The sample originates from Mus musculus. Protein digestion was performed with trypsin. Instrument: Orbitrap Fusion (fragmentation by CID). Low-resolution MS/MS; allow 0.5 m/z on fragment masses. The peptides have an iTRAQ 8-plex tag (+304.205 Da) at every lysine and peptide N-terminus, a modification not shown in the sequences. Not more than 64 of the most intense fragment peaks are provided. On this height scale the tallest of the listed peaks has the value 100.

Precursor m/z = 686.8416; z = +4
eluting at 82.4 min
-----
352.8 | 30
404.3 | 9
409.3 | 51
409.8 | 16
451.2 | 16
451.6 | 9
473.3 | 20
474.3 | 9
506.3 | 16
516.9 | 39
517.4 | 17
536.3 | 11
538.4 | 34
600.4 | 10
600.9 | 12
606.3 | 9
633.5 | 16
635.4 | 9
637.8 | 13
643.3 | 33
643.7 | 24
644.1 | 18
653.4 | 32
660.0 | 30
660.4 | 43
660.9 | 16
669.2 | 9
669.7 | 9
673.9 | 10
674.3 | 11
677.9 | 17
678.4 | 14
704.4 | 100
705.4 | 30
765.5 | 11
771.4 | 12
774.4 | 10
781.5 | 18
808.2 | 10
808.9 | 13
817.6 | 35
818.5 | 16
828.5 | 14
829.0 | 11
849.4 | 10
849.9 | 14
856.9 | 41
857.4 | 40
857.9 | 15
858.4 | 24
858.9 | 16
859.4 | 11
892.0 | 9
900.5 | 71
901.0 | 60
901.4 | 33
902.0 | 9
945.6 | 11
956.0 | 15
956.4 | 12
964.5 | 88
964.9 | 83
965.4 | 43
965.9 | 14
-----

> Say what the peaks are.
451.2 (y1); 538.4 (y2); 653.4 (y3); 781.5 (y4); 771.4 (y11(2+)); 828.5 (y12(2+)); 856.9 (y13(2+)); 900.5 (y14(2+)); 964.5 (y15(2+)); 404.3 (b1); 633.5 (b3); 704.4 (b4); 817.6 (b5); 945.6 (b6); 774.4 (b12(2+)); 635.4 (y3-18); 705.4 (b4 iso1); 818.5 (b5 iso1)

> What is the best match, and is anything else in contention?
VDNALQSGNSQESVTEQDSK (very high)